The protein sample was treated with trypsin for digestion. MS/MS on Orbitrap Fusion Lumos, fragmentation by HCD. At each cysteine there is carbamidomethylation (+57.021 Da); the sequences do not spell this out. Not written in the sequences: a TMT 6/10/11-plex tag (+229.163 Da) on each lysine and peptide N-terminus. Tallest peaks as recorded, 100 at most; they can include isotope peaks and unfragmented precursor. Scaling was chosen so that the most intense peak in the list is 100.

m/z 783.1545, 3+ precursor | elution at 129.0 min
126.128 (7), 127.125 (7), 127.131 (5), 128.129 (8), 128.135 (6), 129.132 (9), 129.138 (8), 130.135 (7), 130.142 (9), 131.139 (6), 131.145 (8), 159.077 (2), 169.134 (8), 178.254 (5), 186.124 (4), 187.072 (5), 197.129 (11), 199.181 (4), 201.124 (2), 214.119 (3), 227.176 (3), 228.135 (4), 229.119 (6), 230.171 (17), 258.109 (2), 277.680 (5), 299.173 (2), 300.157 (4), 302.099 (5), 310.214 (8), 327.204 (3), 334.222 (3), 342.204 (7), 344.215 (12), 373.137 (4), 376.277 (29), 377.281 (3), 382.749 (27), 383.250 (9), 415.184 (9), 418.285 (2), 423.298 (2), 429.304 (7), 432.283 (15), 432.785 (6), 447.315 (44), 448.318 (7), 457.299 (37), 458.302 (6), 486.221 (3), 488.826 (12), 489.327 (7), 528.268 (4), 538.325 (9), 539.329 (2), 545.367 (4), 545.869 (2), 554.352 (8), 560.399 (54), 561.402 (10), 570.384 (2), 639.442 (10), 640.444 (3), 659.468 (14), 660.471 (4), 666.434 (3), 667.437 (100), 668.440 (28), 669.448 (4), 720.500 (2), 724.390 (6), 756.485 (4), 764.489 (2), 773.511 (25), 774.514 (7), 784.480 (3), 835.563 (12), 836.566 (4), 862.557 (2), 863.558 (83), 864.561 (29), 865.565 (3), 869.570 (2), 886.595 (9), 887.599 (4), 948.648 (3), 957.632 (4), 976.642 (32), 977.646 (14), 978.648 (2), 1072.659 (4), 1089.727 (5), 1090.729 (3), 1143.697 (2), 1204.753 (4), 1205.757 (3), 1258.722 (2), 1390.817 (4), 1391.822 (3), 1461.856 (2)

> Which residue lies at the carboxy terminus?
K, lysine.

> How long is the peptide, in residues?
Number of residues: 18.

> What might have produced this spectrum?
NLPLPVILDADALNVLAK (very strong, 99%)

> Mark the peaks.
| m/z | ion |
|---|---|
| 126.13 | reporter |
| 127.13 | reporter |
| 127.13 | reporter |
| 128.13 | reporter |
| 128.14 | reporter |
| 129.13 | reporter |
| 129.14 | reporter |
| 130.14 | reporter |
| 130.14 | reporter |
| 131.14 | reporter |
| 131.15 | reporter |
| 159.08 | int. DA-CO |
| 169.13 | int. PV-CO |
| 186.12 | int. NV-CO |
| 187.07 | int. DA |
| 197.13 | int. PV |
| 199.18 | int. IL-CO |
| 201.12 | int. LD-CO |
| 214.12 | int. NV |
| 227.18 | int. IL |
| 228.14 | int. LN |
| 229.12 | int. LD |
| 230.17 | whole tag |
| 258.11 | int. ADA |
| 299.17 | int. ALN |
| 300.16 | int. LDA |
| 302.10 | int. DAD |
| 310.21 | int. LPV |
| 327.20 | int. LNV |
| 342.20 | int. ILD |
| 344.22 | b1 |
| 373.14 | int. DADA |
| 376.28 | y1 |
| 377.28 | y1 13C |
| 415.18 | int. LDAD |
| 423.30 | int. LPVI |
| 429.30 | a2 |
| 447.32 | y2 |
| 448.32 | y2 13C |
| 457.30 | b2 |
| 458.30 | b2 13C |
| 538.33 | int. PVILD |
| 539.33 | int. PVILD 13C |
| 554.35 | b3 |
| 560.40 | y3 |
| 561.40 | y3 13C |
| 639.44 | a4 |
| 640.44 | a4 13C |
| 659.47 | y4 |
| 660.47 | y4 13C |
| 667.44 | b4 |
| 668.44 | b4 13C |
| 669.45 | b4 13C2 |
| 756.49 | y5-NH3 |
| 764.49 | b5 |
| 773.51 | y5 |
| 774.51 | y5 13C |
| 835.56 | a6 |
| 836.57 | a6 13C |
| 863.56 | b6 |
| 864.56 | b6 13C |
| 865.57 | b6 13C2 |
| 869.57 | y6-NH3 |
| 886.60 | y6 |
| 887.60 | y6 13C |
| 948.65 | a7 |
| 957.63 | y7 |
| 976.64 | b7 |
| 977.65 | b7 13C |
| 978.65 | b7 13C2 |
| 1072.66 | y8 |
| 1089.73 | b8 |
| 1090.73 | b8 13C |
| 1143.70 | y9 |
| 1204.75 | b9 |
| 1205.76 | b9 13C |
| 1258.72 | y10 |
| 1390.82 | b11 |
| 1391.82 | b11 13C |
| 1461.86 | b12 |

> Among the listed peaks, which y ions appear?
y1, y2, y3, y4, y5, y6, y7, y8, y9 and y10.